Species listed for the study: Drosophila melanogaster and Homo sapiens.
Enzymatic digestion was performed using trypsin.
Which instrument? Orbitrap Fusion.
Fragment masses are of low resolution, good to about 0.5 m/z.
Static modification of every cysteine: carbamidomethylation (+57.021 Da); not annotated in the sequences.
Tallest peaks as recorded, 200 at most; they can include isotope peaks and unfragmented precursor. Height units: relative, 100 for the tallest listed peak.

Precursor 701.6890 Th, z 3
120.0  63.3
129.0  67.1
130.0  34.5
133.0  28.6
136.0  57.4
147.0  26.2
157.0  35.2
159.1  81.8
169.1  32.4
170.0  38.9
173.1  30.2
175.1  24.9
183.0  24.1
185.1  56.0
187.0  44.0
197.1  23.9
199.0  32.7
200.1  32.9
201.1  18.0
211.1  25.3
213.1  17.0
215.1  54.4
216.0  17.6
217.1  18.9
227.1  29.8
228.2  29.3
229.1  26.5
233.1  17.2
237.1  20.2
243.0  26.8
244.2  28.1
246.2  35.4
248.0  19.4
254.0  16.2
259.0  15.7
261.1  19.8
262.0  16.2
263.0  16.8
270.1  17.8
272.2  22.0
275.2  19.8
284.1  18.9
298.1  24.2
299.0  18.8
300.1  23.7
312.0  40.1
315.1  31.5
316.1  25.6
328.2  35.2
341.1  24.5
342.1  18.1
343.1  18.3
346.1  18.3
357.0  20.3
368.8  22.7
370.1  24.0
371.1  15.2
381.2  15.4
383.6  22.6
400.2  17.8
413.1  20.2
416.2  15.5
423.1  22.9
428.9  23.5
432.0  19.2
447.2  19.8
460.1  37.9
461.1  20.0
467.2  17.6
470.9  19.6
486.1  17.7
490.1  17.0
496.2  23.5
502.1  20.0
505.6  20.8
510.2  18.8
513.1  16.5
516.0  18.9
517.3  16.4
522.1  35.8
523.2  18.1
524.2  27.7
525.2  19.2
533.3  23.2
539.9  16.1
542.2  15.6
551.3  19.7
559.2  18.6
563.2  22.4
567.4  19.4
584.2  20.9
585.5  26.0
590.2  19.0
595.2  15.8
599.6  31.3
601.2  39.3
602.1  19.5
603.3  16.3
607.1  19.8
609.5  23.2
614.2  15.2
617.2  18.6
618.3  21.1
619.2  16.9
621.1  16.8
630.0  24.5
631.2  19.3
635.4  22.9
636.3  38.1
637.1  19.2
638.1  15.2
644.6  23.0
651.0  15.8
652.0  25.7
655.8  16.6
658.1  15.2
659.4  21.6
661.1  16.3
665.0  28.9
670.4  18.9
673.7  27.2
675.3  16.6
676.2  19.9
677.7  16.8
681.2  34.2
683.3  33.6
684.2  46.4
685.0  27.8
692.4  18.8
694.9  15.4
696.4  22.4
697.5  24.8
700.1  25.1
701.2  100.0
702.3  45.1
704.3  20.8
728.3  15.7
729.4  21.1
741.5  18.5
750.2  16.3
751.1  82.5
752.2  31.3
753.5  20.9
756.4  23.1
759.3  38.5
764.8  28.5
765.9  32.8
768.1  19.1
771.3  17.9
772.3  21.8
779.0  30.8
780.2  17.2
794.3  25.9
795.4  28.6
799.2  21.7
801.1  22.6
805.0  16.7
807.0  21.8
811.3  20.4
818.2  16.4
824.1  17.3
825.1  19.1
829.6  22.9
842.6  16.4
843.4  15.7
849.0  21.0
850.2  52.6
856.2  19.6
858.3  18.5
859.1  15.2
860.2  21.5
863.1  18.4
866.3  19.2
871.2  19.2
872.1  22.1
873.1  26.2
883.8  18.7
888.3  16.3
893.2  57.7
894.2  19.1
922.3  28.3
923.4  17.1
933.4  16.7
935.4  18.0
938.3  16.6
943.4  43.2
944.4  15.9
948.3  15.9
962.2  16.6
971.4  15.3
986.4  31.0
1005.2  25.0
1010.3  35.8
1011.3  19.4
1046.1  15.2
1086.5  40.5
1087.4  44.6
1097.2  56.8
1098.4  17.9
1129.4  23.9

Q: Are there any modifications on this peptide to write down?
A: Modifications to report: none.

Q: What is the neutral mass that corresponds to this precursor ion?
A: Take the m/z, subtract 1.00728, multiply what remains by 3, and you get 2102.045 Da.

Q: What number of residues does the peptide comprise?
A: Residues: 19.

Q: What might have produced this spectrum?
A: IAGQPVDLVLSCVDNFEAR, 99%

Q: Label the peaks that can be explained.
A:
175.1  y1
246.2  y2
522.1  y4
636.3  y5
751.1  y6
850.2  y7
1010.3  y8
1097.2  y9
185.1  b2
370.1  b4
467.2  b5
681.2  b7
794.3  b8
893.2  b9
447.2  b9^2
157.0  a2 or y1-H2O
120.0  imm(F)
637.1  y5 13C
752.2  y6 13C
894.2  b9 13C
1011.3  y8 13C